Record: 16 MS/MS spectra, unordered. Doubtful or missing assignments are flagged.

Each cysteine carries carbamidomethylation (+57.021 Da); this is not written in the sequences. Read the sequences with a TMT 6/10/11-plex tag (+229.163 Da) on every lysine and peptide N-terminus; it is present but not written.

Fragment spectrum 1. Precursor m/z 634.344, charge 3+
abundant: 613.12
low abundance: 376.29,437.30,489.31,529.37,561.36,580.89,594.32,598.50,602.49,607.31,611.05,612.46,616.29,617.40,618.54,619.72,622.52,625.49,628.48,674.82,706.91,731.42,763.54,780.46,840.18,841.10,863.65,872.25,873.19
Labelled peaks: 376.29 y1 | 489.31 y2 | 617.40 y3 | 780.46 y4 | 437.30 b6++ | 561.36 b8++ | 706.91 b10++
Top hit: SRAEAETM(ox)YQIK
Assignment confidence: 0.90
Next best: n/a
Observed mass: 1900.010 Da
Stretches of unproven order: S1-E6, T7-M8

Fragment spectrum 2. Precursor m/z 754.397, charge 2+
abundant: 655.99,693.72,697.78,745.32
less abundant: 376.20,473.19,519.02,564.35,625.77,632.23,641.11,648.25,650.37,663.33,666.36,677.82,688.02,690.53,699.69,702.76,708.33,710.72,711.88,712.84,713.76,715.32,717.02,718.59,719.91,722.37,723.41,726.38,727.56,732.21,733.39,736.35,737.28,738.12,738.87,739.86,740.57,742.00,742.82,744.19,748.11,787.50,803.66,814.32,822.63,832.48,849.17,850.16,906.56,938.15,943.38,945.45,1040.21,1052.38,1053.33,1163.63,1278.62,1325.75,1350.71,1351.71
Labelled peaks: 1163.63 y12 | 690.53 b5 | 832.48 b7 | 945.45 b8 | 376.20 y3-NH3 | 745.32 precursor-H2O++
Top hit: DCGGAAAILGAFR
Assignment confidence: 0.90
Next best: n/a
Taxon: Rattus norvegicus
Observed mass: 1506.779 Da
Stretches of unproven order: C2-A5, L9-R13

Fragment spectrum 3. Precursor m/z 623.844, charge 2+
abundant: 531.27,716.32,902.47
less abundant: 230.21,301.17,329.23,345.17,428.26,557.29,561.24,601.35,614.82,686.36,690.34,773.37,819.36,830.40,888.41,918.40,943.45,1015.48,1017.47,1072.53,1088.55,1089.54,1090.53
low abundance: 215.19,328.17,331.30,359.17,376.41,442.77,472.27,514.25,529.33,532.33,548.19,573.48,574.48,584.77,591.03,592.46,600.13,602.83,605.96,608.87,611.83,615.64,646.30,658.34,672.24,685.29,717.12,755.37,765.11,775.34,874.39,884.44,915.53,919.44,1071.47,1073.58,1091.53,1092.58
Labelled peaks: 345.17 y3 | 561.24 y5 | 690.34 y6 | 819.36 y7 | 918.40 y8 | 329.23 b1 | 428.26 b2 | 557.29 b3 | 686.36 b4 | 773.37 b5 | 902.47 b6 | 1015.48 b7 | 1072.53 b8 | 328.17 y3-NH3 | 672.24 y6-H2O | 755.37 b5-H2O | 884.44 b6-H2O | 301.17 a1 | 529.33 a3 | 658.34 a4 | 874.39 a6 | 614.82 precursor-H2O++ | 919.44 y8 13C | 1073.58 b8 13C
Top hit: VVEESELGR
Assignment confidence: 0.99
Next best: n/a
Taxon: Rattus norvegicus
Observed mass: 1245.673 Da
Stretches of unproven order: none

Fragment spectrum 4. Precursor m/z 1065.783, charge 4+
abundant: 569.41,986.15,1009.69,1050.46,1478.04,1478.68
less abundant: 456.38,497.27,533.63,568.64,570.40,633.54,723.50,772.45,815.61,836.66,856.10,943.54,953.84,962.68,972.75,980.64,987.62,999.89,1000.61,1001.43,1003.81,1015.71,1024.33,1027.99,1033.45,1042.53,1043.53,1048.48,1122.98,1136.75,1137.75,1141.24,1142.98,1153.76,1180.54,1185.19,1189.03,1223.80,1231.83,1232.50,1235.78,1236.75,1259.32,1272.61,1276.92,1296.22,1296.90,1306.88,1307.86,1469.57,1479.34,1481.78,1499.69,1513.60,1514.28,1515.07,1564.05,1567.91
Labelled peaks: 723.50 y4 | 1009.69 y14++ | 1478.04 y22++ | 1042.53 y24+++ | 456.38 b2 | 569.41 b3 | 836.66 b6 | 1136.75 b9 | 1235.78 b10 | 1306.88 b11 | 570.40 b3 13C | 1137.75 b9 13C | 1307.86 b11 13C
Top hit: ILIPGINDAVAPVTDEEHELYDHIDFDM(ox)EEFAK
Assignment confidence: 0.90
Next best: n/a
Observed mass: 4259.103 Da
Stretches of unproven order: I1-L2, P4-I6, N7-A9, P12-E19, L20-E29, E30-K33

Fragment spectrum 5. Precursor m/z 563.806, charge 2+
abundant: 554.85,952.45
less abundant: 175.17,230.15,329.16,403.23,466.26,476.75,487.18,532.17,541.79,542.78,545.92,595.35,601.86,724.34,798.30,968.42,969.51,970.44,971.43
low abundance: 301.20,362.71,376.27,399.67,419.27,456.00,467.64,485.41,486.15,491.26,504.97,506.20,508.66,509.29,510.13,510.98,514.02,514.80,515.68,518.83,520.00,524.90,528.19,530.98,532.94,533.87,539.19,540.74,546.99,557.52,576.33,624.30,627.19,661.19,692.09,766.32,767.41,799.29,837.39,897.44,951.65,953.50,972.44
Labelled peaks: 175.17 y1 | 403.23 y3 | 532.17 y4 | 661.19 y5 | 798.30 y6 | 399.67 y6++ | 329.16 b1 | 466.26 b2 | 595.35 b3 | 724.34 b4 | 837.39 b5 | 952.45 b6 | 476.75 b6++ | 301.20 a1 | 554.85 precursor-H2O++ | 799.29 y6 13C | 953.50 b6 13C
Top hit: VHEELDR
Assignment confidence: 0.70
Next best: VHEEIDR (0.30)
Observed mass: 1125.597 Da

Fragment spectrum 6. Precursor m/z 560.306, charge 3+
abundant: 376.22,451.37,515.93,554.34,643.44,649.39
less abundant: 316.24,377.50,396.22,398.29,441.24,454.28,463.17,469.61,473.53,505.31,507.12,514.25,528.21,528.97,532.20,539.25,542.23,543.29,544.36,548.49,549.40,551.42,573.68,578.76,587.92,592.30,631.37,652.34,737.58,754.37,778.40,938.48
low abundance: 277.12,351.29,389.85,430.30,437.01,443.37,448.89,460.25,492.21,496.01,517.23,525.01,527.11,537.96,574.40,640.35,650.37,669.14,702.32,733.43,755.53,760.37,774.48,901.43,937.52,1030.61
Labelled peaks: 376.22 y1 | 505.31 y2 | 592.30 y3 | 649.39 y4 | 778.40 y5 | 389.85 y5++ | 463.17 y6++ | 430.30 b2 | 640.35 b4 | 754.37 b5 | 901.43 b6 | 451.37 b6++ | 1030.61 b7 | 515.93 b7++ | 544.36 b8++ | 587.92 b9++ | 652.34 b10++ | 574.40 y3-H2O | 631.37 y4-H2O | 760.37 y5-H2O | 578.76 b9-H2O++ | 643.44 b10-H2O++ | 554.34 precursor-H2O+++ | 650.37 y4 13C | 755.53 b5 13C
Top hit: AEPLNFEGSEK
Assignment confidence: 0.99
Next best: n/a
Observed mass: 1677.896 Da
Stretches of unproven order: A1-E2, P3-L4

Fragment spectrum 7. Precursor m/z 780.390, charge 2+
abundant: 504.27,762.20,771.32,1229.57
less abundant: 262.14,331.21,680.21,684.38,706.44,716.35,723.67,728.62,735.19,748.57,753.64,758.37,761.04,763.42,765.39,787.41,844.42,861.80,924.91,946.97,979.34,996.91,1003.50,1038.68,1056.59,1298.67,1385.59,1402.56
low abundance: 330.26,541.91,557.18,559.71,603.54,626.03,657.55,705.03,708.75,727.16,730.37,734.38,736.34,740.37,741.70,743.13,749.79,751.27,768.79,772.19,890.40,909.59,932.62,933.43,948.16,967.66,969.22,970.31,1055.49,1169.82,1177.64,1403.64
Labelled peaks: 262.14 y2 | 504.27 y4 | 716.35 y6 | 787.41 y7 | 1003.50 y9 | 1229.57 y11 | 331.21 b1 | 557.18 b3 | 844.42 b6 | 1056.59 b8 | 1298.67 b10 | 1385.59 b11 | 771.32 precursor-H2O++
Top hit: TPESEAPDIESR
Assignment confidence: 0.99
Next best: n/a
Taxon: Rattus norvegicus
Observed mass: 1558.765 Da
Stretches of unproven order: P2-E3, S4-E5, P7-D8, I9-E10

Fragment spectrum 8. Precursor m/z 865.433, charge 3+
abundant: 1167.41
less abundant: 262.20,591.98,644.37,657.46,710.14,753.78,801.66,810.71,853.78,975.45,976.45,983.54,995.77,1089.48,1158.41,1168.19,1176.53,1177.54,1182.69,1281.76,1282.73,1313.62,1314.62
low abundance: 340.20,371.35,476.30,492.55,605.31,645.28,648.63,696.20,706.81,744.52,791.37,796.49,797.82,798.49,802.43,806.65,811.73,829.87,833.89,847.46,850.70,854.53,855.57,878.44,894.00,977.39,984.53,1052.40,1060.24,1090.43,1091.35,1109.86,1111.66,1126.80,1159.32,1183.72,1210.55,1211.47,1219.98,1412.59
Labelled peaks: 262.20 y2 | 476.30 y4 | 605.31 y5 | 791.37 y7 | 878.44 y8 | 975.45 y9 | 1089.48 y10 | 1176.53 y11 | 1313.62 y12 | 657.46 y12++ | 1412.59 y13 | 706.81 y13++ | 806.65 y15++ | 1126.80 y21++ | 644.37 b4 | 983.54 b7 | 1111.66 b8 | 1182.69 b9 | 591.98 b9++ | 1281.76 b10 | 710.14 b11++ | 753.78 b12++ | 810.71 b13++ | 995.77 b17++ | 1060.24 b18++ | 1109.86 b19++ | 1167.41 b20++ | 1210.55 b21++ | 744.52 b12-H2O++ | 801.66 b13-H2O++ | 645.28 b4 13C | 976.45 y9 13C | 984.53 b7 13C | 1090.43 y10 13C | 1177.54 y11 13C | 1183.72 b9 13C | 1282.73 b10 13C | 1314.62 y12 13C
Top hit: LATEPLEQAVHSNPSGEEVDSR
Assignment confidence: 0.99
Next best: n/a
Observed mass: 2593.277 Da
Stretches of unproven order: A2-E4, P5-E7, G16-E17

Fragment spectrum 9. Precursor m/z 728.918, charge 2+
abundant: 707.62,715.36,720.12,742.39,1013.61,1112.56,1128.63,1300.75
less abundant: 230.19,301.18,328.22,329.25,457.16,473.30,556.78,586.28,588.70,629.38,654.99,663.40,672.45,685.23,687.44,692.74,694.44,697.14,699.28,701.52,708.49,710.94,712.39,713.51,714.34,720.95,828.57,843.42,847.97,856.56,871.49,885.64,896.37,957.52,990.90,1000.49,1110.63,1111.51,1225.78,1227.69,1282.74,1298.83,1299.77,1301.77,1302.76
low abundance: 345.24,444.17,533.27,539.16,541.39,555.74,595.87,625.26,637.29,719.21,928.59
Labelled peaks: 345.24 y3 | 444.17 y4 | 629.38 y6 | 742.39 y7 | 871.49 y8 | 1000.49 y9 | 1128.63 y10 | 329.25 b1 | 457.16 b2 | 586.28 b3 | 715.36 b4 | 828.57 b5 | 1013.61 b7 | 1112.56 b8 | 1225.78 b9 | 1282.74 b10 | 328.22 y3-NH3 | 301.18 a1 | 687.44 a4 | 720.12 precursor-H2O++
Top hit: VQEEIGQVIGR
Assignment confidence: 0.99
Next best: n/a
Taxon: Rattus norvegicus
Observed mass: 1455.821 Da
Stretches of unproven order: G6-Q7

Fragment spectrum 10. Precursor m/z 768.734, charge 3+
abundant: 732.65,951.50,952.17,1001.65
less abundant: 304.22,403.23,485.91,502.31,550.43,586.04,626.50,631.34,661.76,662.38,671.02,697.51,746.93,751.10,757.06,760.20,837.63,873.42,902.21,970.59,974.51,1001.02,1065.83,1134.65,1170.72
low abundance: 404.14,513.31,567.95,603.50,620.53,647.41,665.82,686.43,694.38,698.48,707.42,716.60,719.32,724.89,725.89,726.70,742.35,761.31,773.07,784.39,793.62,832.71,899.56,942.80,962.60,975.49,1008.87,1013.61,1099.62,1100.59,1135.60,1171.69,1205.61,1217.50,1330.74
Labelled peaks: 304.22 y2 | 403.23 y3 | 502.31 y4 | 631.34 y5 | 873.42 y7 | 974.51 y8 | 1134.65 y9 | 567.95 y9++ | 1205.61 y10 | 603.50 y10++ | 513.31 b3 | 626.50 b4 | 697.51 b5 | 784.39 b6 | 899.56 b7 | 970.59 b8 | 485.91 b8++ | 1099.62 b9 | 550.43 b9++ | 1170.72 b10 | 586.04 b10++ | 1330.74 b11 | 665.82 b11++ | 716.60 b12++ | 773.07 b13++ | 837.63 b14++ | 902.21 b15++ | 951.50 b16++ | 1001.02 b17++ | 1065.83 b18++ | 742.35 y6-H2O | 694.38 y12-H2O++ | 707.42 b12-H2O++ | 404.14 y3 13C | 698.48 b5 13C | 975.49 y8 13C | 1100.59 b9 13C | 1135.60 y9 13C | 1171.69 b10 13C
Top hit: AVLLASDAEACTLEEVVER
Assignment confidence: 0.99
Next best: n/a
Taxon: Rattus norvegicus
Observed mass: 2303.180 Da
Stretches of unproven order: A1-L3

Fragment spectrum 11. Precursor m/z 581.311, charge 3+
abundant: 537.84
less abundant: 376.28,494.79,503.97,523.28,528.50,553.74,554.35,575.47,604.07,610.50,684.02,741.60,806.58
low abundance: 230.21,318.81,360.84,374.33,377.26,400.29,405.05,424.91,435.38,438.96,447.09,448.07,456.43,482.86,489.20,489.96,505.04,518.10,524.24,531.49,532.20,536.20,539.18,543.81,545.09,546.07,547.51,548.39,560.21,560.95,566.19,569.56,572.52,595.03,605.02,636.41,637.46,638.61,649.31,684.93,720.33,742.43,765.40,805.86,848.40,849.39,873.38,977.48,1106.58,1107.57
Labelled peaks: 376.28 y1 | 523.28 y2 | 636.41 y3 | 765.40 y4 | 547.51 y7++ | 649.31 b3 | 720.33 b4 | 848.40 b5 | 977.48 b6 | 1106.58 b7 | 553.74 b7++ | 610.50 b8++ | 684.02 b9++ | 575.47 precursor-H2O+++ | 377.26 y1 13C | 524.24 y2 13C | 637.46 y3 13C | 849.39 b5 13C | 1107.57 b7 13C
Top hit: YQQAQEEIM(ox)K
Assignment confidence: 0.99
Next best: n/a
Taxon: Rattus norvegicus
Observed mass: 1740.911 Da
Stretches of unproven order: Y1-Q3

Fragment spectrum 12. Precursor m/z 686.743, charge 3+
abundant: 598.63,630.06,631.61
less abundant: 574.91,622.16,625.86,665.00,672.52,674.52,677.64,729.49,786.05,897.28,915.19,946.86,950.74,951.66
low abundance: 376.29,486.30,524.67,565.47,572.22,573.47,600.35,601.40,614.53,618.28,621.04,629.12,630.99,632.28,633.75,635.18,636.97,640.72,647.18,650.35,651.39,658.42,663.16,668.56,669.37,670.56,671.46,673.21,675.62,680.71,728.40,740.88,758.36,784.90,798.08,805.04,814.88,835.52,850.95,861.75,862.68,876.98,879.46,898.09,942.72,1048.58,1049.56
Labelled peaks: 601.40 y5 | 665.00 b8++ | 729.49 b9++ | 786.05 b10++ | 835.52 b11++ | 942.72 b13++
Top hit: AELAKVEEEIVTLR
Assignment confidence: 0.90
Next best: n/a
Taxon: Rattus norvegicus
Observed mass: 2057.207 Da
Stretches of unproven order: A1-E8, T12-L13

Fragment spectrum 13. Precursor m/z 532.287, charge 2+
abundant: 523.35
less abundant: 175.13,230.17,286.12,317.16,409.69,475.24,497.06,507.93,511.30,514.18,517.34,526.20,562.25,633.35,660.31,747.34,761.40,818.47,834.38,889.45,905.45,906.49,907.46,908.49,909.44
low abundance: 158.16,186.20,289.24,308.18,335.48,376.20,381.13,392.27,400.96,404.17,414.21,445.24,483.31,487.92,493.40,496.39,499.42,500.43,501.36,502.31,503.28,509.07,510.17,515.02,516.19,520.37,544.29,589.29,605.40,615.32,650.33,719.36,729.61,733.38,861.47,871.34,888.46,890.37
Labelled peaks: 175.13 y1 | 502.31 y5 | 589.29 y6 | 660.31 y7 | 747.34 y8 | 317.16 b1 | 404.17 b2 | 475.24 b3 | 562.25 b4 | 633.35 b5 | 761.40 b6 | 818.47 b7 | 889.45 b8 | 158.16 y1-NH3 | 414.21 y4-NH3 | 544.29 b4-H2O | 615.32 b5-H2O | 871.34 b8-H2O | 289.24 a1 | 376.20 a2 | 605.40 a5 | 733.38 a6 | 861.47 a8 | 286.12 y3-NH3 or y6-H2O++ | 523.35 precursor-H2O++ | 890.37 b8 13C
Top hit: SSASAQGAR
Assignment confidence: 0.99
Next best: n/a
Observed mass: 1062.559 Da
Stretches of unproven order: none

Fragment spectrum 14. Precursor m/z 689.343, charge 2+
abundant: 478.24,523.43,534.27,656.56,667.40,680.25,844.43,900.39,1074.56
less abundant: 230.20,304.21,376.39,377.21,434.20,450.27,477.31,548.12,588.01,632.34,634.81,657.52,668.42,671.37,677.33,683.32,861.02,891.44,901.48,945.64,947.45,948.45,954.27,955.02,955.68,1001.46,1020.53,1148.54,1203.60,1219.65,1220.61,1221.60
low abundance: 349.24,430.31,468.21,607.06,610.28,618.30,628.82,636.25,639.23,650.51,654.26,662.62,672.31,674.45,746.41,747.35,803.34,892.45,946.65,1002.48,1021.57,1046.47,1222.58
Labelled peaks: 304.21 y2 | 534.27 y4 | 746.41 y6 | 803.34 y7 | 900.39 y8 | 1001.46 y9 | 377.21 b1 | 478.24 b2 | 632.34 b4 | 844.43 b6 | 945.64 b7 | 1074.56 b8 | 1203.60 b9 | 349.24 a1 | 450.27 a2 | 1046.47 a8 | 680.25 precursor-H2O++ | 901.48 y8 13C | 946.65 b7 13C | 1002.48 y9 13C
Top hit: FTPGPDTEER
Assignment confidence: 0.99
Next best: n/a
Taxon: Rattus norvegicus
Observed mass: 1376.671 Da
Stretches of unproven order: P5-D6

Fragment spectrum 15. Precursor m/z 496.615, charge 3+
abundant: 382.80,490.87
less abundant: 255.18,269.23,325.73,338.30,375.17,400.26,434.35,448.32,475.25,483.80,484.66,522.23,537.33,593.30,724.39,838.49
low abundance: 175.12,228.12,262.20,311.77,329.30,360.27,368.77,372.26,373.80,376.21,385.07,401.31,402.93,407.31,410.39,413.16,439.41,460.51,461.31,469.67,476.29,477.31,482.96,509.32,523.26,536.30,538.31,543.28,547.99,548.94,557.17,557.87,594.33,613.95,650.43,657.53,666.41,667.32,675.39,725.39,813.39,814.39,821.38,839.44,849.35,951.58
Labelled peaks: 175.12 y1 | 262.20 y2 | 375.17 y3 | 522.23 y4 | 593.30 y5 | 724.39 y6 | 838.49 y7 | 951.58 y8 | 400.26 b2 | 537.33 b3 | 269.23 b3++ | 650.43 b4 | 325.73 b4++ | 382.80 b5++ | 448.32 b6++ | 483.80 b7++ | 557.17 b8++ | 657.53 b10++ | 372.26 a2 | 509.32 a3 | 475.25 b7-NH3++ or b7-H2O++ | 490.87 precursor-H2O+++ | 376.21 y3 13C | 401.31 b2 13C | 523.26 y4 13C | 538.31 b3 13C | 594.33 y5 13C | 725.39 y6 13C | 839.44 y7 13C
Top hit: GLHLNMAFISR
Assignment confidence: 0.99
Next best: n/a
Taxon: Rattus norvegicus
Observed mass: 1486.823 Da
Stretches of unproven order: G1-L2

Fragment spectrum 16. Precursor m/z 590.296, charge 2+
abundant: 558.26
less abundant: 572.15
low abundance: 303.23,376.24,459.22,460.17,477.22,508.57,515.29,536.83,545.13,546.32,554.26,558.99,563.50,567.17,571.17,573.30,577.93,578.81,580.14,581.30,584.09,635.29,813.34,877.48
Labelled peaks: 303.23 y3 | 545.13 y5 | 877.48 b5 | 581.30 precursor-H2O++ | 546.32 y5 13C
Top hit: M(ox)EELEAGR
Assignment confidence: 0.90
Next best: n/a
Taxon: Rattus norvegicus
Observed mass: 1178.577 Da
Stretches of unproven order: M1-E3, L4-E5, A6-R8

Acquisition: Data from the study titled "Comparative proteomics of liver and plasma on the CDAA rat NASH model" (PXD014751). The biological source of the sample is Rattus norvegicus. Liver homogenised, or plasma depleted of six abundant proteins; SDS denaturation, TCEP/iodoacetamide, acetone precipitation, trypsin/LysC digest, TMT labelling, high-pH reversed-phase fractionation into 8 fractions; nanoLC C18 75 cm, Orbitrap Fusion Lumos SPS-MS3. Sample conditions: strain: Han Wistar (RjHan:WI); time: 12 weeks on diet; diet: CDAA and CSAA animals mixed in one TMT plex. Enzyme used for proteolysis: trypsin. The peptide ions were fragmented by CID; the mass spectrometer was Orbitrap Fusion Lumos. Low-resolution MS/MS; allow 0.5 m/z on fragment masses.